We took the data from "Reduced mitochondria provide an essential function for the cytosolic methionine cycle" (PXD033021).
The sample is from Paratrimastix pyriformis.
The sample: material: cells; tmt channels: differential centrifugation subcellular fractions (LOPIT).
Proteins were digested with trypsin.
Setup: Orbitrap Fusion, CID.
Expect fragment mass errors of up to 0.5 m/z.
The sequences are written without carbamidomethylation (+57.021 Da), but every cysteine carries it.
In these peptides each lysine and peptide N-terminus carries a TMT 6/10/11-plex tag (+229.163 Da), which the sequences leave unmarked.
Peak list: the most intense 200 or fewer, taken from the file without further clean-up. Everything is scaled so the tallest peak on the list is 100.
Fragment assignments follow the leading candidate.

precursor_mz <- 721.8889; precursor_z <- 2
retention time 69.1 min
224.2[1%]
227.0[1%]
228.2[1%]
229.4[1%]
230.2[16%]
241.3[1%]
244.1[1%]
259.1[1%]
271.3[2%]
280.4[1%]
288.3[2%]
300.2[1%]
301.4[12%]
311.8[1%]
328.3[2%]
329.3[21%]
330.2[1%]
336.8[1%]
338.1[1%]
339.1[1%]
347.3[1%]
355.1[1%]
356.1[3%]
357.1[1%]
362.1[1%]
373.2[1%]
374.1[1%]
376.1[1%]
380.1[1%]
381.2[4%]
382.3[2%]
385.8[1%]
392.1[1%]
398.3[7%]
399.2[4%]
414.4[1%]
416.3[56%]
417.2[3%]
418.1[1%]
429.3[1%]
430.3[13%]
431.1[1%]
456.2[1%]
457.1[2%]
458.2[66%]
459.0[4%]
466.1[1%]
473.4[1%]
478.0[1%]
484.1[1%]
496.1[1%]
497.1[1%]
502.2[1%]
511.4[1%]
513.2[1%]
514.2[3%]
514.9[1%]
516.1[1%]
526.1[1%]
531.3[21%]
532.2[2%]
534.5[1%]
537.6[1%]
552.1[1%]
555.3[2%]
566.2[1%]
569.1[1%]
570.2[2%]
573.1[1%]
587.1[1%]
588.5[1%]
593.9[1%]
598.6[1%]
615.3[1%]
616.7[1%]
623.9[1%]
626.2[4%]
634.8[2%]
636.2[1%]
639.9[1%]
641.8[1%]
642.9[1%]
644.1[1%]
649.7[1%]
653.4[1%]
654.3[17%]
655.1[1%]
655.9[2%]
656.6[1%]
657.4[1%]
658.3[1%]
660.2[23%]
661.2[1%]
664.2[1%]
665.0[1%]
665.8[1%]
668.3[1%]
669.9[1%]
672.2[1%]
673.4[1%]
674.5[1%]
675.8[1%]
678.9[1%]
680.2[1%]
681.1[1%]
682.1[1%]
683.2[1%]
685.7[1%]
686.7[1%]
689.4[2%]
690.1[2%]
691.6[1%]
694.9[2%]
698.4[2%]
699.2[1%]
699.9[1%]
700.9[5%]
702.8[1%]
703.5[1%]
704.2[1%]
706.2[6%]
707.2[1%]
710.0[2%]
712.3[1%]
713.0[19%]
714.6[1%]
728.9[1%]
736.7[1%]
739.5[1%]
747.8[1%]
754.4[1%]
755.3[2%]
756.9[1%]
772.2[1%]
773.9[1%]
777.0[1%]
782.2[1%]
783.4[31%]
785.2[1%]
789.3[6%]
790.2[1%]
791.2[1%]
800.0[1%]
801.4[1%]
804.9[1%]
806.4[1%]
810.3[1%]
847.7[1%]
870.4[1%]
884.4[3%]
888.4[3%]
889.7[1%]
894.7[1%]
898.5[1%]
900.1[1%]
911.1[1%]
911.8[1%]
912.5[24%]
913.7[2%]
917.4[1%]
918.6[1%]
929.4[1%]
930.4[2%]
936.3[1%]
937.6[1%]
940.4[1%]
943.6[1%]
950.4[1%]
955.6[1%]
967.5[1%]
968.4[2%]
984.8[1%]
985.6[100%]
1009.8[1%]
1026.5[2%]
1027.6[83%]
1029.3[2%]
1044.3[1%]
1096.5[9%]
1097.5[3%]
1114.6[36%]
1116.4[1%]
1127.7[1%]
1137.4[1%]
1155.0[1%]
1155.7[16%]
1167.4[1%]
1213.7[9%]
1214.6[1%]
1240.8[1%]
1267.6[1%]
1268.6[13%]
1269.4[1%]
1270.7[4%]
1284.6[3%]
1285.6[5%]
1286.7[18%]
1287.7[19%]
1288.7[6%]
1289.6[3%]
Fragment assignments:
416.3	y3+ +QIR
531.3	y4+ +D
660.2	y5+ +E
789.3	y6+ +E
888.4	y7+ +V
985.6	y8+ +P
1114.6	y9+ +E
329.3	b1+ +V
458.2	b2+ +E
555.3	b3+ +P
654.3	b4+ +V
783.4	b5+ +E
912.5	b6+ +E
1027.6	b7+ +D
1155.7	b8+ +Q
1268.6	b9+ +I
398.3	y3-H2O+
514.2	y4-NH3+
1096.5	y9-H2O+
301.4	a1+
430.3	a2+
884.4	a6+
713.0	precursor-H2O++
417.2	y3+ isotope
532.2	y4+ isotope
661.2	y5+ isotope
790.2	y6+ isotope
Ranked matches:
1. VEPVEEDQIR, probability 99%
Modifications: only the fixed ones | Theoretical neutral mass: 1441.7616 Da | Error: +1.2 ppm | Intensity explained: 70% | Cleavages seen: 9 of 9 | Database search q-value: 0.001 | Protein match: Vacuolar protein sorting-associated protein 35 (PAPYR_12477, A0ABQ8U1U7) | Residues: 19-28 | Species: Paratrimastix pyriformis | Stretches of unproven order: none